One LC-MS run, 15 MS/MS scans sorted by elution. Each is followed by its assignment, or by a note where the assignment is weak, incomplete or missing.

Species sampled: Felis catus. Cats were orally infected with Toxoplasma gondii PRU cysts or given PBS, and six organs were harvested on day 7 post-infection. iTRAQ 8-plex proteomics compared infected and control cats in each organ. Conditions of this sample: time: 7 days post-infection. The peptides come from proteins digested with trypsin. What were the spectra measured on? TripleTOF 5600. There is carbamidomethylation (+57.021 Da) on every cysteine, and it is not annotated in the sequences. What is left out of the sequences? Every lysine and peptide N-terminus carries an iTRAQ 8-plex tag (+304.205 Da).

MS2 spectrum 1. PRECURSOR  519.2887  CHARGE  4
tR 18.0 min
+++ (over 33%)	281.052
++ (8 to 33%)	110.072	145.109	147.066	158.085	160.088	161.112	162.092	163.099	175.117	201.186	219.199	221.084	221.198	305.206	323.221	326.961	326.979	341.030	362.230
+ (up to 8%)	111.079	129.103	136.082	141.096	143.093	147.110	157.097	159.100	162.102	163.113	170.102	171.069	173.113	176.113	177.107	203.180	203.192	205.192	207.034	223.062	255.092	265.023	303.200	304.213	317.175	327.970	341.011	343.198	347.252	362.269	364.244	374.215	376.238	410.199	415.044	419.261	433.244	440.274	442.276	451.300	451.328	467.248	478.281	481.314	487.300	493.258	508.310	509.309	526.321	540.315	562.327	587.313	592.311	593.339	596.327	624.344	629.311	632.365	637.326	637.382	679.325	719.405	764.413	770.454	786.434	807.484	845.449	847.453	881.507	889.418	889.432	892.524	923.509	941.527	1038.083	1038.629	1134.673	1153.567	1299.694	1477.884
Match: unknown

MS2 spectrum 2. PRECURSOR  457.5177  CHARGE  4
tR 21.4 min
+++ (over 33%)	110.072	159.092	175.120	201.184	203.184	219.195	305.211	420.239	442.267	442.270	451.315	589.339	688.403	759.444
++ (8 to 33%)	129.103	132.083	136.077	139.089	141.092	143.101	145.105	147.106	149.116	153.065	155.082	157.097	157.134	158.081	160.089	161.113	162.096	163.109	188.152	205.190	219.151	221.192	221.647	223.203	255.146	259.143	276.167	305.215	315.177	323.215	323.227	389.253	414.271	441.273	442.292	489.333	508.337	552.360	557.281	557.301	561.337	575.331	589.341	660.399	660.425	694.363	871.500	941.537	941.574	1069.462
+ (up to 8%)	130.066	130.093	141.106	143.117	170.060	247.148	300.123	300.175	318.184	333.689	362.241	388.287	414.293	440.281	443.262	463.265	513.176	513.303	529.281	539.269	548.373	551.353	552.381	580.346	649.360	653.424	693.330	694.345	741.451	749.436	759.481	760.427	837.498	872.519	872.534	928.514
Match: HFVALSTNTTK (confidence 0.90)
Modifications: only the fixed ones | Backbone bonds with an ion: 8 of 10
Annotated peaks:
imm(H)	110.072
tag ion	305.211
a1	414.271
b1	442.270
y1	451.315
y2	552.360
a2	561.337
b2	589.339
y3	653.424
a3	660.425
b3	688.403
y4-H2O	749.436
b4	759.444
b5	872.534
b6-H2O	941.537

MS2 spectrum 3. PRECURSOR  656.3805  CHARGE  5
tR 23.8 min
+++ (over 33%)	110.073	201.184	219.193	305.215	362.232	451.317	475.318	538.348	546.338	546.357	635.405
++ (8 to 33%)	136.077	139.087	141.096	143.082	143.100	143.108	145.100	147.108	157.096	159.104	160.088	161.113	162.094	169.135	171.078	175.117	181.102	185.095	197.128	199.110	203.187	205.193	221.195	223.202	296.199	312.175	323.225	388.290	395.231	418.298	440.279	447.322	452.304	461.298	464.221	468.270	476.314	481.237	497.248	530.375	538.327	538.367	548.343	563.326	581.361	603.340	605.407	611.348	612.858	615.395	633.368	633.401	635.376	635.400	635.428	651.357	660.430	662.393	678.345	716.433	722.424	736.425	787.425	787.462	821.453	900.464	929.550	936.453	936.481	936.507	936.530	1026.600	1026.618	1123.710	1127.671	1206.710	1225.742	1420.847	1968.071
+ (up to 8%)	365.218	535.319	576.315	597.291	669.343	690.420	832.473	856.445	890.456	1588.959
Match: GIASTSDPPTANIKPTPVVSTPSK (confidence 0.85)
Modifications: only the fixed ones | Backbone bonds with an ion: 8 of 23
Annotated peaks:
PVV internal	296.199
tag ion	305.215
b1	362.232
PTPV internal	395.231
a2	447.322
y1	451.317
b2	475.318
PPTAN internal	481.237
y2	538.348
b3	546.357
y3	635.405
NIK internal	660.430
b5-H2O	716.433
b6	821.453
b7	936.507

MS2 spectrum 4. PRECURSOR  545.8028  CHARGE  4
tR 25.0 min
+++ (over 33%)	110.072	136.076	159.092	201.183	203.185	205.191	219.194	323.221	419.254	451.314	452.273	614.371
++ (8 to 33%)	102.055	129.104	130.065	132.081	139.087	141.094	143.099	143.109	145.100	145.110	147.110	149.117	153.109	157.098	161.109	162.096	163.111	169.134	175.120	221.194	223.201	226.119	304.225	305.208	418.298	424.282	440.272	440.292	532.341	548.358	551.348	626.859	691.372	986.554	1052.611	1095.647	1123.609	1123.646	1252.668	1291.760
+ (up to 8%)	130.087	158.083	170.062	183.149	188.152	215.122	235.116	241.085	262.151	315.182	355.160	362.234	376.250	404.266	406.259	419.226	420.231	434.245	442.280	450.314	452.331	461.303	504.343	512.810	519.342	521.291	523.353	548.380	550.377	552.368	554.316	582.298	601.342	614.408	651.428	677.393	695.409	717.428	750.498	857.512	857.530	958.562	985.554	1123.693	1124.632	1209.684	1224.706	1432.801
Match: not identified

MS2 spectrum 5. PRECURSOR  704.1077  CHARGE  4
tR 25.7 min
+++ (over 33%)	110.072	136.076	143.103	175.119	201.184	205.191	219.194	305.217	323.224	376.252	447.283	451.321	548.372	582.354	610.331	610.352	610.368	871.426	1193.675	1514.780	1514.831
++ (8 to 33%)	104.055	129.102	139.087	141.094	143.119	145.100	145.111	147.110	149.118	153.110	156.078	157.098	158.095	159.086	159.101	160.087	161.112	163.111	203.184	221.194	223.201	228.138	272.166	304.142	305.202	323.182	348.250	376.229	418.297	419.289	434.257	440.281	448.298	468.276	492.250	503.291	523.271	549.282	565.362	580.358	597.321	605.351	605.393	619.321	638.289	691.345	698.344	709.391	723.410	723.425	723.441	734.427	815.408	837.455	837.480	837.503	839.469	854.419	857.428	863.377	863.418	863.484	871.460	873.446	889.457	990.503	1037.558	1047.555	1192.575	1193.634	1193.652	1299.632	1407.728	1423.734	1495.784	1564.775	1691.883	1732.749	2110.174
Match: no reliable match

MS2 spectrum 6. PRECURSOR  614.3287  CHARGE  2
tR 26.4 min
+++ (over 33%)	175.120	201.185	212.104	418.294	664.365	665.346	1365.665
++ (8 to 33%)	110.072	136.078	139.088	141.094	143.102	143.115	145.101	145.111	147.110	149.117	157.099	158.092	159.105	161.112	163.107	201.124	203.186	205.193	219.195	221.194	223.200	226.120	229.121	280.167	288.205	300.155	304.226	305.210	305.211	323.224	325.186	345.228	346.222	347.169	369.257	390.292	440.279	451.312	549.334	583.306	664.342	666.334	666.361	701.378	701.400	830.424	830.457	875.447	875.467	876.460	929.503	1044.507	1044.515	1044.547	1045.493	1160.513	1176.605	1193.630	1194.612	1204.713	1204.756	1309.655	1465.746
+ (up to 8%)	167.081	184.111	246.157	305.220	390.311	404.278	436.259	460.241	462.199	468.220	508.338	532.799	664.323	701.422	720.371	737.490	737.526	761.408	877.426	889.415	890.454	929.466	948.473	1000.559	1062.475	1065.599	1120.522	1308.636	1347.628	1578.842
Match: no reliable match

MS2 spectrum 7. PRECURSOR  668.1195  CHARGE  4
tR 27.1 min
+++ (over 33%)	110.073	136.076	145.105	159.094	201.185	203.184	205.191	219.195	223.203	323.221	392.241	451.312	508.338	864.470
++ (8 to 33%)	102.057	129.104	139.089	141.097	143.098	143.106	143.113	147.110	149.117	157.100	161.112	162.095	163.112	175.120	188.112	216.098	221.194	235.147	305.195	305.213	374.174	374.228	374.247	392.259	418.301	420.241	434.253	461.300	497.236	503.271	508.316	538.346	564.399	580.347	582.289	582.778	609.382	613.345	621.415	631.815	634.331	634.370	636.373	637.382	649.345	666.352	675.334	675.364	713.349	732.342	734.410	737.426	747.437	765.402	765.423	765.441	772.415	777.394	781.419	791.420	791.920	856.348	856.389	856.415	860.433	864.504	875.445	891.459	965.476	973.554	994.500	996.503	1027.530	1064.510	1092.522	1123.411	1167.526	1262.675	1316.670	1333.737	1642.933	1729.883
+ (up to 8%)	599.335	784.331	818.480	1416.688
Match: SPFEVYVDKSQGDASK (confidence 0.95)
Modifications: only the fixed ones | Backbone bonds with an ion: 8 of 15
Annotated peaks:
imm(Y)	136.076
y3^2	305.195
tag ion	305.213
b1	392.241
y1	451.312
a2	461.300
y2	538.346
y3	609.382
b4	765.402
y9^2	772.415
b5	864.470
b6	1027.530

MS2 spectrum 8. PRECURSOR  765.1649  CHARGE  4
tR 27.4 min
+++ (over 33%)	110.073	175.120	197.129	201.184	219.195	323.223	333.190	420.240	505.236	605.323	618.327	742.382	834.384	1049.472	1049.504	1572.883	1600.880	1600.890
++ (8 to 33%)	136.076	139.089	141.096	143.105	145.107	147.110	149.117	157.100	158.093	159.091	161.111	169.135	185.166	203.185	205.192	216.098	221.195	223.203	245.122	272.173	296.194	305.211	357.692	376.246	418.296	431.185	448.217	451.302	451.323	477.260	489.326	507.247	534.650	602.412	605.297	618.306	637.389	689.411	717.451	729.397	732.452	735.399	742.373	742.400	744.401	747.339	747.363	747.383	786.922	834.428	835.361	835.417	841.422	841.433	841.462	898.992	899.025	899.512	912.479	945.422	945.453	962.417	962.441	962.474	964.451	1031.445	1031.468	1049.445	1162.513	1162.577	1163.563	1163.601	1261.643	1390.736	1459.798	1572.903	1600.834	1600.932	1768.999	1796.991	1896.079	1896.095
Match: no peptide assigned

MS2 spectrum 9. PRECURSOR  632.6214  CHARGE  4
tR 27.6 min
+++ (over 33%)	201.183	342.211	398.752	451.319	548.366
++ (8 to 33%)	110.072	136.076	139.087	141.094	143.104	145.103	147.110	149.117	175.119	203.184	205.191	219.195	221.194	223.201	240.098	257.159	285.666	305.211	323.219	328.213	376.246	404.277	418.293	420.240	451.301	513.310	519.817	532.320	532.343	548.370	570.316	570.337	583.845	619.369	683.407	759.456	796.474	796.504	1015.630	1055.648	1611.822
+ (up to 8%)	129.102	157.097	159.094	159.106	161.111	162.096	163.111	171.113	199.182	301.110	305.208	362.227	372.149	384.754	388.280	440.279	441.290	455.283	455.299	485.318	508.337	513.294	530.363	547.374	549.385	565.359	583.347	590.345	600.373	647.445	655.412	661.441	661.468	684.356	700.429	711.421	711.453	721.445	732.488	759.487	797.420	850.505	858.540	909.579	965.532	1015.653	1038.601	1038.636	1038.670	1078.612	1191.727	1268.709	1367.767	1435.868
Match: IFREDYSITTKGGK (confidence 0.80)
Annotated peaks:
imm(Y)	136.076
tag ion	305.211
b1	418.293
y1	451.319
y2	508.337
b2	565.359
y6^2	600.373
y8^2	700.429
b4	850.505
b5	965.532

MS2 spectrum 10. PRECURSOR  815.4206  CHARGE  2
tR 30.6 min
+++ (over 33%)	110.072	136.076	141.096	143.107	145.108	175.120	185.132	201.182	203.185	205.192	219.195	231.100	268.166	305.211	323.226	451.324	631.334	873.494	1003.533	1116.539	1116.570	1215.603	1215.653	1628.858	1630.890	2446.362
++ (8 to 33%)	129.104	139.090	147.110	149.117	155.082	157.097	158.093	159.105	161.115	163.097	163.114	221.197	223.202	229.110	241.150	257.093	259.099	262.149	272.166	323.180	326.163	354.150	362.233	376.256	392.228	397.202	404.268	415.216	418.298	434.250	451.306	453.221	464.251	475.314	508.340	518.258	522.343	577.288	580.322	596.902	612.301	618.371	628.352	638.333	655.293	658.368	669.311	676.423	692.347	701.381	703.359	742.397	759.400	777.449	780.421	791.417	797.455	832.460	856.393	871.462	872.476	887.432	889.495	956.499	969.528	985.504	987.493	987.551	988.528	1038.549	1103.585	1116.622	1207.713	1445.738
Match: no peptide assigned

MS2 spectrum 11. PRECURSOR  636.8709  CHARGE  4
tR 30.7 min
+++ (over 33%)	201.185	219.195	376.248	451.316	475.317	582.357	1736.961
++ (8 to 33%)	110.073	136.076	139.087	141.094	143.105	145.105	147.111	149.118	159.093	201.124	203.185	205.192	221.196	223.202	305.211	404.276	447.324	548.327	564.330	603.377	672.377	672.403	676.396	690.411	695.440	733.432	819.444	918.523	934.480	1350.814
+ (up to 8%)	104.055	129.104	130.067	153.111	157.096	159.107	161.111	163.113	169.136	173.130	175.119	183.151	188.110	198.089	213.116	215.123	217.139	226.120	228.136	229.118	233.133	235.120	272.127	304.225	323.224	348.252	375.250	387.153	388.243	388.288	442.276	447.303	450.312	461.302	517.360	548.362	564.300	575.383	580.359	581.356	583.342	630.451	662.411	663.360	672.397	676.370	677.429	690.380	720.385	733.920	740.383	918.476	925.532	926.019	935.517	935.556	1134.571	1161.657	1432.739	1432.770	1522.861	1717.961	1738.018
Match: none found

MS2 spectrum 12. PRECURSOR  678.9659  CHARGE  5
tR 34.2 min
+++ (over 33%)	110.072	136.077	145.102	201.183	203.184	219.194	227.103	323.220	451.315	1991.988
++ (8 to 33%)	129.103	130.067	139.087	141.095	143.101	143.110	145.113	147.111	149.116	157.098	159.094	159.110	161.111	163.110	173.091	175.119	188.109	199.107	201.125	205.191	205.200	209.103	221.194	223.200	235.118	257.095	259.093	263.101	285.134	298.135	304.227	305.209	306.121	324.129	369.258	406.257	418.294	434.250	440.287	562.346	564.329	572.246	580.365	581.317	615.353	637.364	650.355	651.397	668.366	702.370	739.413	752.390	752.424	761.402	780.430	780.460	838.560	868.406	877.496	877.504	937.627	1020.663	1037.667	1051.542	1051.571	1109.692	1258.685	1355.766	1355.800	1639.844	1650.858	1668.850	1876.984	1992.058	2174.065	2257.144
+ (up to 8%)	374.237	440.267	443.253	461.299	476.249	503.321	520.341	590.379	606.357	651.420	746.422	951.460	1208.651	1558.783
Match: no peptide assigned

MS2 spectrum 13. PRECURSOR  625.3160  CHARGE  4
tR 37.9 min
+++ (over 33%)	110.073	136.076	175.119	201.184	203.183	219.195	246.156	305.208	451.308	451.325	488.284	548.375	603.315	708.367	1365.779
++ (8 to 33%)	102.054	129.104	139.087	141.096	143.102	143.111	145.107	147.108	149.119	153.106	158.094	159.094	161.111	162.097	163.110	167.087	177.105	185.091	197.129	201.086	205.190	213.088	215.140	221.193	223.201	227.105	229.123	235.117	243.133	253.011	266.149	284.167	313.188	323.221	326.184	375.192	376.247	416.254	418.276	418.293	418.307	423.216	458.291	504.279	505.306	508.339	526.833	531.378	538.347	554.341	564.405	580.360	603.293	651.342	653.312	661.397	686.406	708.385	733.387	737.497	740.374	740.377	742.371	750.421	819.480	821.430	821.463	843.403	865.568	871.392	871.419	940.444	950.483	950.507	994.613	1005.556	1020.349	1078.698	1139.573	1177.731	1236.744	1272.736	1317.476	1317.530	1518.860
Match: no confident match

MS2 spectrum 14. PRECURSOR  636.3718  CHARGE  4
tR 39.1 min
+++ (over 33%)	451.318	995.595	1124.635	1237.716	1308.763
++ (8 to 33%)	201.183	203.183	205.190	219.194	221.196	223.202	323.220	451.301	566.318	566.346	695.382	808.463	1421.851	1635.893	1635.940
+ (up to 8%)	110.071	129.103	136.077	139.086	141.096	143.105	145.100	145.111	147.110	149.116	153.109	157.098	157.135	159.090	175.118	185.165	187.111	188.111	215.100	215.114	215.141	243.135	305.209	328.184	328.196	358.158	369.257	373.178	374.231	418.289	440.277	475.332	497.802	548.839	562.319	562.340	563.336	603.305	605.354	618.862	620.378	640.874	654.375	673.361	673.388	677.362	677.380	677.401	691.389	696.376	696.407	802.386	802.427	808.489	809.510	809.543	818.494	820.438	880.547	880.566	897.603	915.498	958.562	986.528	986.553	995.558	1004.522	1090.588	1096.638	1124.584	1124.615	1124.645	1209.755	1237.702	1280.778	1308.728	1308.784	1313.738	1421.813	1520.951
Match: no reliable match

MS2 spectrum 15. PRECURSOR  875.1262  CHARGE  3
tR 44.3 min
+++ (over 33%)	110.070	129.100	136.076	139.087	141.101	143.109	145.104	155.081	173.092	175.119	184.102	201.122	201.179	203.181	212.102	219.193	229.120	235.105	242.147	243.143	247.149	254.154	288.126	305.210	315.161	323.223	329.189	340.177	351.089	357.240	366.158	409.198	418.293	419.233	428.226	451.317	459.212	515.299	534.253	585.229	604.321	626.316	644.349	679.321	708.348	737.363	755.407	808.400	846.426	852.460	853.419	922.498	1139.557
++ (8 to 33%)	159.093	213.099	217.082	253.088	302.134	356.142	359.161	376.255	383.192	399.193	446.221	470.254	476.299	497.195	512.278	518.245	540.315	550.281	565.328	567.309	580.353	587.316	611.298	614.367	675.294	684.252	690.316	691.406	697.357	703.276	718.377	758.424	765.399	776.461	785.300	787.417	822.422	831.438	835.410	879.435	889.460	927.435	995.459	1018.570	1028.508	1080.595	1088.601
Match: not identified